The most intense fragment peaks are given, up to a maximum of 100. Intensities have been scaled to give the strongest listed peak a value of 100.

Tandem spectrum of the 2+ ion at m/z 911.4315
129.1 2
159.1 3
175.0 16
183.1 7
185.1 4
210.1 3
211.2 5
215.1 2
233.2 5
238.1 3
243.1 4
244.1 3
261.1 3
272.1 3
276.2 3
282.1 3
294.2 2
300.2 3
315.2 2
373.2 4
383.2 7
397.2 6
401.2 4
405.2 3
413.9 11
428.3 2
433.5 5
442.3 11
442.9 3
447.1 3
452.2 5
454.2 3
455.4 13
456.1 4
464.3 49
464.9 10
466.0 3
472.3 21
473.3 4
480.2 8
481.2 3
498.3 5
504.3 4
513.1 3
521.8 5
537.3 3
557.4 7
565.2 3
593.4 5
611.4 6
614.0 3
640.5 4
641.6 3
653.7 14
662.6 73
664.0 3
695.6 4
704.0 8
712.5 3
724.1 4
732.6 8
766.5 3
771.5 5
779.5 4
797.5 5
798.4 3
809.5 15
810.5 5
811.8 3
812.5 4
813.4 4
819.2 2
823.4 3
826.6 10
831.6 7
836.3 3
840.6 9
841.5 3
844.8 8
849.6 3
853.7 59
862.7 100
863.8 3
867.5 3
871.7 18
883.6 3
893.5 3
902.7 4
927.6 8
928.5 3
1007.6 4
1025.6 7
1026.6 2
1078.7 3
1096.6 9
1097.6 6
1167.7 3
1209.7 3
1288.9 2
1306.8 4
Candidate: EMGT[Phospho]PLADTPTRPVTR - 99%
Precursor mass error: -0.4 ppm; Backbone bonds with an ion: 7 of 15; From protein: Dihydropyrimidinase-related protein 5 (Dpysl5, Q9EQF6); Organism: Mus musculus
Ion assignments: 175.0: y1, 276.2: y2, 472.3: y4, 826.6: y7, 927.6: y8, 464.3: y8^2, 662.6: y12^2, 261.1: b2, 712.5: y6-NH3, 809.5: y7-NH3, 1025.6: y9-NH3, 1209.7: y11-NH3, 1306.8: y12-NH3, 653.7: y12-H2O^2, 704.0: y13-H3PO4^2, 243.1: b2-H2O, 300.2: b3-H2O, 401.2: b4-H3PO4, 498.3: b5-H3PO4, 797.5: b8-H3PO4, 233.2: a2, 455.4: y4-NH3 or y8-H2O^2, 1096.6: b11-H3PO4 or y10-NH3, 862.7: parent-H3PO4^2, 473.3: y4 isotope, 798.4: b8-H3PO4 isotope, 810.5: y7-NH3 isotope, 928.5: y8 isotope, 1026.6: y9-NH3 isotope

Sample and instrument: Taxonomy: Mus musculus. Source instrument: Orbitrap Fusion Lumos. The fragment scans are low resolution (about ±0.5 m/z).